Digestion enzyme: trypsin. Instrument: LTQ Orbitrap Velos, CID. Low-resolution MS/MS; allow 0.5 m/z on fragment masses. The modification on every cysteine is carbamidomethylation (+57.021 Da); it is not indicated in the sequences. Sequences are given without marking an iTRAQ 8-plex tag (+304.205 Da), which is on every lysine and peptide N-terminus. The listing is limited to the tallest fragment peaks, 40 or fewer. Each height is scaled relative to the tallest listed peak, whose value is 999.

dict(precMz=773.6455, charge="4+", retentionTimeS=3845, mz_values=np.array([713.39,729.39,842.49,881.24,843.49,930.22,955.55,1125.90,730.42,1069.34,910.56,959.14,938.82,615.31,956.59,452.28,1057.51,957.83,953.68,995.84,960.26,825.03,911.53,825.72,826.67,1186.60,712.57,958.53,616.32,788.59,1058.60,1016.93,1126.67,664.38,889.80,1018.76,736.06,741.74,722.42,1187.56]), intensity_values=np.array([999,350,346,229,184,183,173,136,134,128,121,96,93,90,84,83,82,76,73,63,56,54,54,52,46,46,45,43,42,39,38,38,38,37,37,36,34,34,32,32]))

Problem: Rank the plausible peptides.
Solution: EVDDFFEQEKNFLINYYNR, confident, 99%

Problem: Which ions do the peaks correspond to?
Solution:
452.28: y3
615.31: y4
616.32: y4 isotope
713.39: b9-H2O++
729.39: y5
730.42: y5 isotope
825.03: y10++
842.49: y6
843.49: y6 isotope
889.80: y11++
910.56: b5
911.53: b5 isotope
938.82: b10++
953.68: y12++
955.55: y7
956.59: y7 isotope
1057.51: b6
1058.60: b6 isotope
1069.34: b12++
1125.90: b13++
1186.60: b7
1187.56: b7 isotope